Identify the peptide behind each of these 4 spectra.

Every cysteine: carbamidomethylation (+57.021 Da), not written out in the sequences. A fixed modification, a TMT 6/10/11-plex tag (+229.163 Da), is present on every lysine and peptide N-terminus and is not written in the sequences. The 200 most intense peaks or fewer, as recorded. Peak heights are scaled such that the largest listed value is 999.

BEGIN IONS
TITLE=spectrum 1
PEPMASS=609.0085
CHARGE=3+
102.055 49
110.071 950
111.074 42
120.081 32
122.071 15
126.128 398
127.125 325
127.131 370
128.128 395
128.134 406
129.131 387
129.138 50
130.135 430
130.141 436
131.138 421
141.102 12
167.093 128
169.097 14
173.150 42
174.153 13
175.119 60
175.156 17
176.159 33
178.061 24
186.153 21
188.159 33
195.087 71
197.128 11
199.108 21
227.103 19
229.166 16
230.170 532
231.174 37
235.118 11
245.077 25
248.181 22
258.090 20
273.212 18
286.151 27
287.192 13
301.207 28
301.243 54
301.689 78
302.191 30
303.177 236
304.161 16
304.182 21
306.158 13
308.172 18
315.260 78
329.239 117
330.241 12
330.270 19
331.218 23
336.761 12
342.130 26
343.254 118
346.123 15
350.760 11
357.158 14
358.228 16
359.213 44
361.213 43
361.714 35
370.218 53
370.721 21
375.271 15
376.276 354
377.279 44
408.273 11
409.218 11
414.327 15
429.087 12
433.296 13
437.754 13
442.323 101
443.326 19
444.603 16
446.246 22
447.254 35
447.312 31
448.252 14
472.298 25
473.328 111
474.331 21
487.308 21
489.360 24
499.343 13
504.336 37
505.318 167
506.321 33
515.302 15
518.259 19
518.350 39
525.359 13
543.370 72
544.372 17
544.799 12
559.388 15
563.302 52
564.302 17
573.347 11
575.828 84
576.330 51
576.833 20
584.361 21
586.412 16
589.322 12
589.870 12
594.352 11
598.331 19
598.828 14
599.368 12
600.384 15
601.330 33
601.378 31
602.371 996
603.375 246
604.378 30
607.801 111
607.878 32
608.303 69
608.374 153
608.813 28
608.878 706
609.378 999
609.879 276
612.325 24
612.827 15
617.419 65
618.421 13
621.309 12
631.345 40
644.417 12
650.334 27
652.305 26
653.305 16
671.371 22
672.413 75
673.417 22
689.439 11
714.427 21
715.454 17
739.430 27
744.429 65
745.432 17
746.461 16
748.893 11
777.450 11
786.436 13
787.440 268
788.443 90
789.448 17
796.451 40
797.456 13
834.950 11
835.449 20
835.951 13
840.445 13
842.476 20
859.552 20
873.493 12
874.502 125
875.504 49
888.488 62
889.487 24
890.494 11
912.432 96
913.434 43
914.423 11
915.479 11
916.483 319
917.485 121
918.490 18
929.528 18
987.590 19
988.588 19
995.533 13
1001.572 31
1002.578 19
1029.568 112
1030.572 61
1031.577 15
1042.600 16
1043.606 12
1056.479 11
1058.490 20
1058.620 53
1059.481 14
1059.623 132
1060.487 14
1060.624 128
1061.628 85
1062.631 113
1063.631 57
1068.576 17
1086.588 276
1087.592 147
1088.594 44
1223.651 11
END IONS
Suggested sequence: VLTEDELGHPEK (99%)
Mods: only the fixed ones | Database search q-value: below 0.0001 | Precursor neutral mass: 1824.004 Da
Assignments: y3 602.371; immonium H 110.071; tag ion 230.170; tag reporter 130.141; tag reporter 130.135; tag reporter 131.138; tag reporter 128.134; tag reporter 126.128; tag reporter 128.128; tag reporter 129.131; tag reporter 127.131; y1 376.276; tag reporter 127.125; b6 916.483; b8 1086.588; b5 787.440; y3 iso1 603.375; y2 505.318; b8 iso1 1087.592; internal GH-CO 167.093; b6 iso1 917.485; b1 329.239; b7 1029.568; b2 442.323; b5 iso1 788.443; y3²⁺ 301.689; b4 672.413; b3 543.370; internal GH 195.087; a6 888.488; b7 iso1 1030.572; a1 301.243; y4²⁺ 370.218; tag reporter 129.138; immonium E 102.055; y1 iso1 377.279; b8 iso2 1088.594; y4-H2O²⁺ 361.213; immonium H iso1 111.074; y5 796.451; tag ion iso1 231.174; y4-H2O²⁺ iso1 361.714; y2 iso1 506.321; a7 1001.572; y3 iso2 604.378; y3²⁺ iso1 302.191; y4 739.430; internal ED 245.077; b9²⁺ 612.325; a6 iso1 889.487; b4 iso1 673.417; internal PE-CO 199.108; y2-H2O 487.308; y3-H2O 584.361; y4²⁺ iso1 370.721; a7 iso1 1002.578; internal PE 227.103; b2 iso1 443.326; b6 iso2 918.490; internal LGH 308.172; b5 iso2 789.448; b3 iso1 544.372; b8-H2O 1068.576; b9²⁺ iso1 612.827; b7 iso2 1031.577; internal TED 346.123; a2 414.327; y5 iso1 797.456; b3-H2O 525.359; a4 644.417; b1 iso1 330.241; internal HP 235.118; b9 1223.651; y11²⁺ 748.893; a6 iso2 890.494

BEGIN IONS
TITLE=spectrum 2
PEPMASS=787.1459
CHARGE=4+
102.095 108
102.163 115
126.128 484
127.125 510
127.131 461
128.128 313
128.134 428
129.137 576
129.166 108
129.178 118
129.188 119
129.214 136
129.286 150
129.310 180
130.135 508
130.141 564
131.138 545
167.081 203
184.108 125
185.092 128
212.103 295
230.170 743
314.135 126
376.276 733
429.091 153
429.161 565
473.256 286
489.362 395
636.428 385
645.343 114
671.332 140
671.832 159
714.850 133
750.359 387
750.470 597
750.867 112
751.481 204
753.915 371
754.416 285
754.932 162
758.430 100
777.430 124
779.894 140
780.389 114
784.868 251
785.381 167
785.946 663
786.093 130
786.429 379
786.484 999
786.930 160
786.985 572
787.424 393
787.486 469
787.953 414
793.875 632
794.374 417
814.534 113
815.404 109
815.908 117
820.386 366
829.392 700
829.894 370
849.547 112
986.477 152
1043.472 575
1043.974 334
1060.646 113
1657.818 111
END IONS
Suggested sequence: AGDGRPCPTAESASAPSEDPNVNFLK (90%)
Mods: only the fixed ones | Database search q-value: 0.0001 | Precursor neutral mass: 3144.554 Da
Assignments: tag ion 230.170; y1 376.276; b15²⁺ 829.392; b14²⁺ 793.875; y4 750.470; tag reporter 129.137; b19²⁺ 1043.472; internal PSED 429.161; tag reporter 130.141; tag reporter 131.138; tag reporter 127.125; tag reporter 130.135; tag reporter 126.128; tag reporter 127.131; tag reporter 128.134; b14²⁺ iso1 794.374; y2 489.362; b13²⁺ 750.359; y3 636.428; b15²⁺ iso1 829.894; b15-H2O²⁺ 820.386; b19²⁺ iso1 1043.974; tag reporter 128.128; internal PN 212.103; b3 473.256; b14-H2O²⁺ 784.868; internal PS-H2O 167.081; internal PS 185.092; internal PSE 314.135; internal PN-CO 184.108; b13²⁺ iso1 750.867; y5 849.547

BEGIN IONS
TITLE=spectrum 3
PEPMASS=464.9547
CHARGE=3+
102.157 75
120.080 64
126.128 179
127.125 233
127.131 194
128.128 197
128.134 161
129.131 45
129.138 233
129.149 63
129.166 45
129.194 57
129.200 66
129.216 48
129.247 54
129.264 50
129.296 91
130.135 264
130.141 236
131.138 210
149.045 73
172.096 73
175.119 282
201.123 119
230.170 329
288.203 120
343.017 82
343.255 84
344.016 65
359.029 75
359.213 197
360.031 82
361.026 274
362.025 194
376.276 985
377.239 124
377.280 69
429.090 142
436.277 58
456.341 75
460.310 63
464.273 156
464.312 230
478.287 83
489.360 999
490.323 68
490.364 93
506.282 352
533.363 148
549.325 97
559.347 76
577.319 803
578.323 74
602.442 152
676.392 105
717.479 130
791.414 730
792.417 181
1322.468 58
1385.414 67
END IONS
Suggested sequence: EFAVDIIK (99%)
Mods: only the fixed ones | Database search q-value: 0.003 | Precursor neutral mass: 1391.842 Da
Assignments: y2 489.360; y1 376.276; b3 577.319; b5 791.414; b2 506.282; tag ion 230.170; tag reporter 130.135; tag reporter 130.141; tag reporter 129.138; tag reporter 127.125; tag reporter 131.138; b1 359.213; tag reporter 128.128; tag reporter 127.131; b5 iso1 792.417; tag reporter 126.128; tag reporter 128.134; y3 602.442; b4 676.392; a3 549.325; y2 iso1 490.364; a2 478.287; b3 iso1 578.323; y1 iso1 377.280; immonium F 120.080; tag reporter 129.131

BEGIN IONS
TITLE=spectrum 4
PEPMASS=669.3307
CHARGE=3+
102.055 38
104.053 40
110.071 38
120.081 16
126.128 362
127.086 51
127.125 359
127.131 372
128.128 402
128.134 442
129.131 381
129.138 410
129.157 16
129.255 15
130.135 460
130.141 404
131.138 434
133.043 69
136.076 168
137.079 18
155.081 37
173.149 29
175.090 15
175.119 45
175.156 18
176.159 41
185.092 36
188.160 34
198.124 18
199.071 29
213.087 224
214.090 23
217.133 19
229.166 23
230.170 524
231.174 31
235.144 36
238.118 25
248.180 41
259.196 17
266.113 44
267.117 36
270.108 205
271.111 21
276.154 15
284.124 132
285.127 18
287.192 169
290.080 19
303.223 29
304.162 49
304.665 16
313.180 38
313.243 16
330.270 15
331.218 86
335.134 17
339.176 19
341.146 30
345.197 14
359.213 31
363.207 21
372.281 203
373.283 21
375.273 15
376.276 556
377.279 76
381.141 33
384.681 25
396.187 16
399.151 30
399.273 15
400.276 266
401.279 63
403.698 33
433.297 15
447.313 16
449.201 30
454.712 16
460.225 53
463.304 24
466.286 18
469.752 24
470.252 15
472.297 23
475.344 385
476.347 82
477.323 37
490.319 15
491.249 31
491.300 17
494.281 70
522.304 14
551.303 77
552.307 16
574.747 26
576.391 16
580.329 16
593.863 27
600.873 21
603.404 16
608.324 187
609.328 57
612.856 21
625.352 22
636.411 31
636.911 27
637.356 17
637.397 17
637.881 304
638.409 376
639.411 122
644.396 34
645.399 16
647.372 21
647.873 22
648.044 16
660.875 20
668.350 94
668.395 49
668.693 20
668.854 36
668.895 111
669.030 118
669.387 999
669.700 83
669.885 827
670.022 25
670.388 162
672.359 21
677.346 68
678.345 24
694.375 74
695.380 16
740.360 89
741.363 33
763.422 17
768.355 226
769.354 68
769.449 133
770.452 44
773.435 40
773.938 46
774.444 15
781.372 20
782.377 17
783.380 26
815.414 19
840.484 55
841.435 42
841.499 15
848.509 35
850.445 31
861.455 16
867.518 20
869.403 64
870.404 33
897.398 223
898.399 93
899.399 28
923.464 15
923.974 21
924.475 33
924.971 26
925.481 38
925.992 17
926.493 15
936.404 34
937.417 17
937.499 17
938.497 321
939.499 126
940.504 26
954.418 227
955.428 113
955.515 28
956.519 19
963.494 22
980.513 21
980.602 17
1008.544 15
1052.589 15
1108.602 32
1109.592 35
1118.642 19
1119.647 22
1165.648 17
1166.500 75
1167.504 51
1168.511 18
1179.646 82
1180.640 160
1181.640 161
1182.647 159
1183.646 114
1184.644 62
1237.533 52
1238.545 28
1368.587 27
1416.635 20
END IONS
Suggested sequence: TYGGCEGPDAMYVK (99%)
Mods: only the fixed ones | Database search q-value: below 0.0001 | Precursor neutral mass: 2004.970 Da
Assignments: y1 376.276; tag ion 230.170; tag reporter 130.135; tag reporter 128.134; tag reporter 131.138; tag reporter 129.138; tag reporter 130.141; tag reporter 128.128; y2 475.344; tag reporter 129.131; y3 638.409; tag reporter 127.131; tag reporter 126.128; tag reporter 127.125; b7 954.418; b5 768.355; internal PD 213.087; b6 897.398; internal GPD 270.108; b4 608.324; immonium Y 136.076; y4 769.449; internal EGP 284.124; y3 iso1 639.411; b7 iso1 955.428; b6 iso1 898.399; a5 740.360; b1 331.218; y2 iso1 476.347; b3 551.303; y1 iso1 377.279; b9 1166.500; b2 494.281; immonium C(cam) 133.043; b5 iso1 769.354; a6 869.403; b4 iso1 609.328; y5 840.484; b10 1237.533; internal GP-CO 127.086; b9 iso1 1167.504; internal EGP-H2O 266.113; y4 iso1 770.452; immonium M 104.053; immonium E 102.055; internal GP 155.081; internal PD-CO 185.092; y8 1109.592; b7-H2O 936.404; a6 iso1 870.404; a5 iso1 741.363; tag ion iso1 231.174; internal GPDA 341.146; internal EGPD 399.151; a1 303.223; b6 iso2 899.399; b10 iso1 1238.545; y6 955.515; b11 1368.587; internal PD iso1 214.090; internal GPD iso1 271.111; y6 iso1 956.519; internal CE 290.080; immonium Y iso1 137.079; b9 iso2 1168.511; internal EGP iso1 285.127; a2 466.286; y6-H2O 937.499; b3 iso1 552.307; a4 580.329

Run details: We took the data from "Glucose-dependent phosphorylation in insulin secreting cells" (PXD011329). The sample was sourced from Rattus norvegicus. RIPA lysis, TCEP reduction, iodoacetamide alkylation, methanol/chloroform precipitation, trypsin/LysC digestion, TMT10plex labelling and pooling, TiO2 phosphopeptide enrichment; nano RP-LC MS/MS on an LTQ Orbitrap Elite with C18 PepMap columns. enzyme=trypsin. Acquisition was done on LTQ Orbitrap Elite.